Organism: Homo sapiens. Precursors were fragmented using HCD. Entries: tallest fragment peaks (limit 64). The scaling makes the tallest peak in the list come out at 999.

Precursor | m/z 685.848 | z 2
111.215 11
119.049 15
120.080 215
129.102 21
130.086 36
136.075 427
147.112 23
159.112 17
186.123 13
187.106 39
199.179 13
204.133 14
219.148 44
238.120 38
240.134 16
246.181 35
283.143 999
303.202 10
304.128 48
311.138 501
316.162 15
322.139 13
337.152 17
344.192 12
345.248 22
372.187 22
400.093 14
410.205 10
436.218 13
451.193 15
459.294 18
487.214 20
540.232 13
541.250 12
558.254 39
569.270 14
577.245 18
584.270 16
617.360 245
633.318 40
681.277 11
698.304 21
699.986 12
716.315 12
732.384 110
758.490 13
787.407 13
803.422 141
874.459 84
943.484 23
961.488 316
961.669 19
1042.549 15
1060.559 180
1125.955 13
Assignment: YFVSAADGTNVVK 0.99
Elemental formula: C62H95N15O20
Bonds covered: 10 of 12
Neutral mass: 1369.681 Da
Identified fragments: a2 (283.143); b2 (311.138); Imm-Y (136.075); y10 (961.488); y6 (617.360); Imm-F (120.080); y11 (1060.559); y8 (803.422); y7 (732.384); y9 (874.459); int. VS (187.106); y1-NH3 (130.086); y2 (246.181); y10-H2O (943.484); y1 (147.112); int. GTNV (372.187); y3 (345.248); y1-H2O (129.102); y4 (459.294); int. VS-CO (159.112); y11-H2O (1042.549); b3 (410.205)